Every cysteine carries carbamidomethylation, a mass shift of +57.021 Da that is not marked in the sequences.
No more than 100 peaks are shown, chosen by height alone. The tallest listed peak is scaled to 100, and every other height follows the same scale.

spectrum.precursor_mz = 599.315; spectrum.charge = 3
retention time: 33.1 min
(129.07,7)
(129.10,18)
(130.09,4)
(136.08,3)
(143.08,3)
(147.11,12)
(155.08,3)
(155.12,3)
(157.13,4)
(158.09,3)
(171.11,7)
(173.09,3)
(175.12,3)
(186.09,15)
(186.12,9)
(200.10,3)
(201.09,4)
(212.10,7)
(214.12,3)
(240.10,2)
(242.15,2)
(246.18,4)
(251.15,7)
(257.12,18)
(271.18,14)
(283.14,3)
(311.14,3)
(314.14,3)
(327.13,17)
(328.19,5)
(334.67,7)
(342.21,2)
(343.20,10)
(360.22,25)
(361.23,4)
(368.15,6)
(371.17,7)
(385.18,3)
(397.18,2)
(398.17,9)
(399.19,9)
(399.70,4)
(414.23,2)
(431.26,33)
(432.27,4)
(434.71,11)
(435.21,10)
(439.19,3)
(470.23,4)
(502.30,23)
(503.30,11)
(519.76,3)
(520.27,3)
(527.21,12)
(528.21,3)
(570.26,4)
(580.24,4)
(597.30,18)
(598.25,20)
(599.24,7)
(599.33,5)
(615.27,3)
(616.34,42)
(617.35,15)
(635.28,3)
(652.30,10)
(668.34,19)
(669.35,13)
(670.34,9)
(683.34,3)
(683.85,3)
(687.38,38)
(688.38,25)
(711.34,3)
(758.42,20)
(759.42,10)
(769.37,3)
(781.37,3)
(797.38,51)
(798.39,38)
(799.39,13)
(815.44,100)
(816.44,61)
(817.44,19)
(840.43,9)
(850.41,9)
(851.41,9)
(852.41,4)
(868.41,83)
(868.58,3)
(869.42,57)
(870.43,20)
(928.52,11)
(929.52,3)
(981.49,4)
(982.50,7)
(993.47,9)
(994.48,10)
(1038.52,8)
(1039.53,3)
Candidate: KAAPNDAEAIGAANAANVK [99%]
Modifications: none
Calculated monoisotopic mass: 1794.9224 Da
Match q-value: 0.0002
Taxon: Mycobacterium tuberculosis
Order not fixed by the main ion series: K1-A3, P4-D6
Peak assignments: 147.11 y1 | 246.18 y2 | 360.22 y3 | 431.26 y4 | 502.30 y5 | 616.34 y6 | 687.38 y7 | 758.42 y8 | 815.44 y9 | 928.52 y10 | 271.18 b3 | 597.30 b6 | 668.34 b7 | 334.67 b7++ | 797.38 b8 | 399.19 b8++ | 868.41 b9 | 434.71 b9++ | 981.49 b10 | 1038.52 b11 | 519.76 b11++ | 683.34 b15++ | 129.10 y1-H2O | 130.09 y1-NH3 | 342.21 y3-H2O | 343.20 y3-NH3 | 414.23 y4-NH3 | 850.41 b9-H2O | 840.43 a9 | 129.07 GA internal | 143.08 AA internal | 158.09 AN-CO internal | 171.11 IG internal | 173.09 AE-CO internal | 186.09 AN internal | 186.12 NV-CO internal | 200.10 GAA internal | 201.09 AE internal | 212.10 PN internal | 214.12 NV internal | 242.15 AIG internal | 257.12 AAN internal | 283.14 APN internal | 314.14 GAAN internal | 327.13 PND internal | 371.17 NAAN internal | 398.17 APND internal | 527.21 PNDAE internal | 598.25 PNDAEA internal | 361.23 y3 iso1 | 399.70 b8++ iso1 | 432.27 y4 iso1 | 435.21 b9++ iso1 | 503.30 y5 iso1 | 520.27 b11++ iso1 | 528.21 PNDAE internal iso1 | 617.35 y6 iso1 | 669.35 b7 iso1 | 670.34 b7 iso2 | 683.85 b15++ iso1 | 688.38 y7 iso1 | 759.42 y8 iso1 | 798.39 b8 iso1 | 799.39 b8 iso2 | 816.44 y9 iso1 | 817.44 y9 iso2 | 851.41 b9-H2O iso1 | 852.41 b9-H2O iso2 | 869.42 b9 iso1 | 870.43 b9 iso2 | 929.52 y10 iso1 | 1039.53 b11 iso1

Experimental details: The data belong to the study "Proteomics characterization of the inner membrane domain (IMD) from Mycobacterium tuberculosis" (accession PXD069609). This sample is of Mycobacterium tuberculosis TBR27 origin. Conditions of this sample: material: inner membrane domain fraction; medium: Middlebrook 7H9 with OADC. The protein sample was treated with trypsin for digestion. The instrument was Q Exactive.